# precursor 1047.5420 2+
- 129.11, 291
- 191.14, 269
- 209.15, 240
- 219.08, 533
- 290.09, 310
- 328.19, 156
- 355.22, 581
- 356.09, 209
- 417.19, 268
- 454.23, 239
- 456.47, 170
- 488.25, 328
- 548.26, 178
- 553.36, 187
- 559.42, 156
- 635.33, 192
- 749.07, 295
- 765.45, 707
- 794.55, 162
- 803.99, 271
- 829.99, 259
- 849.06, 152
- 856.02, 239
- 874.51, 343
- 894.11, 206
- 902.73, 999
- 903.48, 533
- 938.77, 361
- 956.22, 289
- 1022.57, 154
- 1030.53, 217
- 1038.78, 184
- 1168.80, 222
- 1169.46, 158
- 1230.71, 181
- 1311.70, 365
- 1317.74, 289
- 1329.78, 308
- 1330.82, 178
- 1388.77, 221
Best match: AFAPTFAASAEKHPDVVHAK, probability 0.99
Theoretical neutral mass: 2093.0694 Da; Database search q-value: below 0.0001; From protein: Thioredoxin (trx, A0QX15); Position in protein: 35-54; Measured neutral mass: 2093.069 Da
Matched peaks:
355.22 y3
454.23 y4
553.36 y5
765.45 y7
1030.53 y9
1230.71 y11
1317.74 y12
1388.77 y13
803.99 y15++
938.77 y18++
219.08 b2
290.09 b3
488.25 b5
635.33 b6
1329.78 b13
129.11 y1-H2O
894.11 y17-H2O++
1311.70 b13-H2O
191.14 a2
902.73 y17++ or y8
1038.78 parent-H2O++
1330.82 b13 13C

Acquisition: Derived from Mycolicibacterium smegmatis. Recorded for this sample: material: whole cells; medium: Middlebrook 7H9; time: mid-exponential phase (OD600 0.8); genotype: nagA deletion mutant. Proteins were digested with trypsin. The spectra were recorded on Orbitrap Fusion. MS2 resolution: low (0.5 m/z tolerance).